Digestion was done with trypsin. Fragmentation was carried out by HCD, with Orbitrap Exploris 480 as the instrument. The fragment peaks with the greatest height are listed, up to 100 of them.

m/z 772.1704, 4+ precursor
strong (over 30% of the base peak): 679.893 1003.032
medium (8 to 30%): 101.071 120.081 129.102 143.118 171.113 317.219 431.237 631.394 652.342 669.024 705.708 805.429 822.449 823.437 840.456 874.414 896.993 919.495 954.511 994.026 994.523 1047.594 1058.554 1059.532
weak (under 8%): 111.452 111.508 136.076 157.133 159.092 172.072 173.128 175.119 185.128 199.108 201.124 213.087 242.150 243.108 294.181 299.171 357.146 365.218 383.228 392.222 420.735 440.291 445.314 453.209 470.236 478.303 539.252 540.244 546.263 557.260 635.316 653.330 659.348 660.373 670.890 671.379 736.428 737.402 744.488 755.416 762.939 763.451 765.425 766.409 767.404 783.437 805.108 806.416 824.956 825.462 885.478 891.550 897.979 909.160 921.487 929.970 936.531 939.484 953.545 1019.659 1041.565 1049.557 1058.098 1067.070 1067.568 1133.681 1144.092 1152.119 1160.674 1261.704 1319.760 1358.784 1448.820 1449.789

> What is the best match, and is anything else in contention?
* NGANISLLGIQPDGSSIEWNKFIWKGLK 99%

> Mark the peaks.
y3 at 317.22 | y4 at 445.31 | y5 at 631.39 | y6 at 744.49 | y7 at 891.55 | y8 at 1019.66 | y9 at 1133.68 | y10 at 1319.76 | y10²⁺ at 660.37 | y11 at 1448.82 | y13²⁺ at 824.96 | y15²⁺ at 896.99 | y16²⁺ at 954.51 | y17²⁺ at 1003.03 | y17³⁺ at 669.02 | y18²⁺ at 1067.07 | y20²⁺ at 1152.12 | b2 at 172.07 | b3 at 243.11 | b4 at 357.15 | b5 at 470.24 | b6 at 557.26 | b8 at 783.44 | b9 at 840.46 | b10 at 953.55 | y1-H2O at 129.10 | y17-H2O²⁺ at 994.03 | y17-NH3²⁺ at 994.52 | y18-NH3²⁺ at 1058.55 | b5-NH3 at 453.21 | b6-H2O at 539.25 | b6-NH3 at 540.24 | b7-H2O at 652.34 | b7-NH3 at 653.33 | b8-H2O at 765.43 | b8-NH3 at 766.41 | b9-H2O at 822.45 | b9-NH3 at 823.44 | b10-NH3 at 936.53 | LG-CO internal at 143.12 | LG internal at 171.11 | IS-CO internal at 173.13 | IS internal at 201.12 | PD internal at 213.09 | IQ internal at 242.15 | ANI internal at 299.17 | immonium Q at 101.07 | immonium F at 120.08 | immonium W at 159.09 | y13²⁺+i at 825.46 | y18²⁺+i at 1067.57

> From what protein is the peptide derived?
L-threonine 3-dehydrogenase (tdh, B2UMC7), residues 258 to 285.

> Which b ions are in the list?
b2, b3, b4, b5, b6, b8, b9 and b10.

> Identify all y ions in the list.
y3, y4, y5, y6, y7, y8, y9, y10, y11, y13, y15, y16, y17, y18 and y20.

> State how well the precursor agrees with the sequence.
With a calculated m/z of 772.1672, the error comes to +4.2 ppm.